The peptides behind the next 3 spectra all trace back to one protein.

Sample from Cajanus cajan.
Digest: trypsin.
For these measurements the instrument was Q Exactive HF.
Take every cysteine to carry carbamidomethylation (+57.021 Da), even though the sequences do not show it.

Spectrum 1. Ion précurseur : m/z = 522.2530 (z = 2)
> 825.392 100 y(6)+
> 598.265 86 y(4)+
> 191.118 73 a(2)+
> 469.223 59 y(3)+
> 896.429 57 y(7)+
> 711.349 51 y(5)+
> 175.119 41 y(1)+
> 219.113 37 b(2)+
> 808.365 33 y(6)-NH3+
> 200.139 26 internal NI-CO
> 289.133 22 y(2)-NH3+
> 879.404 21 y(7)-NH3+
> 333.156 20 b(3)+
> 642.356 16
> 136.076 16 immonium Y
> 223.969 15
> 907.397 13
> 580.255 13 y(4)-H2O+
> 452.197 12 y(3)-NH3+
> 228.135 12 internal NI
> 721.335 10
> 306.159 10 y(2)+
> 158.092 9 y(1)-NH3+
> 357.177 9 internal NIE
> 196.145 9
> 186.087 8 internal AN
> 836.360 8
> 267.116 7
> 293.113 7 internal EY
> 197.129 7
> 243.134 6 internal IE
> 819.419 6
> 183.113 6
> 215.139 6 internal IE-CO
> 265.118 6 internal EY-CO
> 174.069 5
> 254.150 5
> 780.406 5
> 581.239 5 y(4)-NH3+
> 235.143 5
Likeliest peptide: FANIEYMR [near certain]

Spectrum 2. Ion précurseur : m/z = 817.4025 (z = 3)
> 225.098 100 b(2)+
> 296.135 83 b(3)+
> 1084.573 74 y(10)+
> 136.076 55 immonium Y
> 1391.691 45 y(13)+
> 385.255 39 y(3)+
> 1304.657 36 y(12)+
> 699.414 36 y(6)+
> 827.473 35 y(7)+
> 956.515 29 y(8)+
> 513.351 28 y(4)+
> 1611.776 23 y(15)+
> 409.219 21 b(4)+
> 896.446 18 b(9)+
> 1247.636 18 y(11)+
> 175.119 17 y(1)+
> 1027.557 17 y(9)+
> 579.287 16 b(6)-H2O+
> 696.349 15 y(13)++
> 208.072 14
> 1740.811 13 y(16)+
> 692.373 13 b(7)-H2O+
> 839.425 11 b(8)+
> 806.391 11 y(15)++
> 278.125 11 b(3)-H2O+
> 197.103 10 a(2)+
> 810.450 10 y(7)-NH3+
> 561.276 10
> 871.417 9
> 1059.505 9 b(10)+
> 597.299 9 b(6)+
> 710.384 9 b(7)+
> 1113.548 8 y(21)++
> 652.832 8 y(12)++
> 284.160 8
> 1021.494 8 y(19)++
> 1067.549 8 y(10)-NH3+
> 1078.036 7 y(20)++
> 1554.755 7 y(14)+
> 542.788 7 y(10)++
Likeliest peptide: SHALSTIEGYSGYGAEQGEKPLR [near certain]

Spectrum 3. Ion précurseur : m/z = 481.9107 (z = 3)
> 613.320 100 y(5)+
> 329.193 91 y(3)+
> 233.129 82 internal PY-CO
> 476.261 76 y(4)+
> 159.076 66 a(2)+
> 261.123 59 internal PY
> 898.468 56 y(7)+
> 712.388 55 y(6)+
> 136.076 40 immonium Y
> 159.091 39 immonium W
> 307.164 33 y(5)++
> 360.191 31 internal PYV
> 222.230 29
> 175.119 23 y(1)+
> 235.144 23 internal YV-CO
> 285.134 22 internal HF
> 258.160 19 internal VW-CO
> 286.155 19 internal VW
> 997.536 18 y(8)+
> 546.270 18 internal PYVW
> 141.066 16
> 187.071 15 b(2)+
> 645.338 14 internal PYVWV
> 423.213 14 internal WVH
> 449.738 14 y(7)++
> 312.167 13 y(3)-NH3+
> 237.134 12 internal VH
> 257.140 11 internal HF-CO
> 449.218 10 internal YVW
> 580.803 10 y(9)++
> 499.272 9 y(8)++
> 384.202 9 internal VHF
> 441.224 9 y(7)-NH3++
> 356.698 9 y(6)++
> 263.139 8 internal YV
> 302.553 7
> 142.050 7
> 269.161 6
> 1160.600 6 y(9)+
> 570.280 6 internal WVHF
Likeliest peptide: DAPYVWVHFPGR [near certain]

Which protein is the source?
Aminotransferase class I/classII large domain-containing protein (KK1_000696, A0A151SIA9).

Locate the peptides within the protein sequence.
SHALSTIEGYSGYGAEQGEKPLR (126-148), FANIEYMR (219-226), DAPYVWVHFPGR (405-416).

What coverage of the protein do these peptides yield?
43 out of 470 residues (9%).